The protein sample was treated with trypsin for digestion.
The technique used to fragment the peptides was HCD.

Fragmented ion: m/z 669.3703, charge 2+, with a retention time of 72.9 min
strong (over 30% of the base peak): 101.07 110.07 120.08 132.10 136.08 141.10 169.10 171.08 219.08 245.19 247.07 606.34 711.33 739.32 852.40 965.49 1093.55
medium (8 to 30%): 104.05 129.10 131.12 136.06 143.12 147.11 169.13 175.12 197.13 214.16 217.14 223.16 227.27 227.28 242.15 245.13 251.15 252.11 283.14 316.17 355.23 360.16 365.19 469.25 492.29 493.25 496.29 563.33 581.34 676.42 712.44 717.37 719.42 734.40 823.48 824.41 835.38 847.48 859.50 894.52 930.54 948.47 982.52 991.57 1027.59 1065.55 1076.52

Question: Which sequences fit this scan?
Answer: {"DMIQNHLLQIL": "99%"}

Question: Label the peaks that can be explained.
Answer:
965.49  b_8
852.40  b_7
1093.55  b_9
219.08  a_2
247.07  b_2
739.32  b_6
101.07  immonium Q
245.19  y_2
132.10  y_1
110.07  immonium H
711.33  a_6
242.15  int. IQ
355.23  y_3-H2O
824.41  a_7
360.16  b_3
493.25  int. IQNH
251.15  int. HL
835.38  b_7-NH3
365.19  int. NHL
104.05  immonium M
217.14  int. MI-CO
1076.52  b_9-NH3
252.11  int. NH
214.16  int. IQ-CO
948.47  b_8-NH3
245.13  int. MI
223.16  int. HL-CO
492.29  int. HLLQ
1065.55  a_9